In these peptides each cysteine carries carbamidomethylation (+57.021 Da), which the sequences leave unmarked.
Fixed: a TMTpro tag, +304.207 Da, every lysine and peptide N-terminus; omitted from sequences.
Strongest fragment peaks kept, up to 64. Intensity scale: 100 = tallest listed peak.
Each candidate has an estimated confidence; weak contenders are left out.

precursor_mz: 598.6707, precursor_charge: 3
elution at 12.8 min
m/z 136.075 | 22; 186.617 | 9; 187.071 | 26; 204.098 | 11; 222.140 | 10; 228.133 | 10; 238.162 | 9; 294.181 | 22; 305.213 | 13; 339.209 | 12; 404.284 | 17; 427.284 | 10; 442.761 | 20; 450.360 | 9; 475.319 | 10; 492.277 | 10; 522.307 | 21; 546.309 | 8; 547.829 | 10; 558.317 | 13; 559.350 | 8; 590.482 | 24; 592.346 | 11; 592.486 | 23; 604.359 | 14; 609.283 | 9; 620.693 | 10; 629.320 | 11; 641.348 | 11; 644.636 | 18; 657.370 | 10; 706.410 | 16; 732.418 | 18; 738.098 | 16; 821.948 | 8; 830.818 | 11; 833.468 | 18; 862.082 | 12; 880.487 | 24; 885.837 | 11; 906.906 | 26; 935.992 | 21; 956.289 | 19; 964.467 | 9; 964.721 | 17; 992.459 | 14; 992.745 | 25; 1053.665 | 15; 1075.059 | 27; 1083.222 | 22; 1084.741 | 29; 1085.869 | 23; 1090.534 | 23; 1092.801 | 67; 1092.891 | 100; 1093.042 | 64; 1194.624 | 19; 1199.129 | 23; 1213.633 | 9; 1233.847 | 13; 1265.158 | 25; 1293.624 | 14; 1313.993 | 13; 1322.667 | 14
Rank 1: VAEQTPLTALYVAN
Chance of being right: 80%
Neutral mass: 1792.990 Da
Ions assigned: y2-NH3 = 187.071; immonium Y = 136.075; b4 = 732.418; b5 = 833.468; b1 = 404.284; b3 = 604.359; cleaved tag = 305.213; y2 = 204.098; b2 = 475.319

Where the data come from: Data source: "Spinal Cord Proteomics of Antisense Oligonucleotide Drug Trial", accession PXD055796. The sample analysed here came from Homo sapiens. Sample conditions: run type: fraction series; material: spinal cord tissue; extract: high-pH reversed-phase peptide fraction; fraction: 86. Cleavage enzyme: trypsin. Acquisition: HCD on Orbitrap Astral.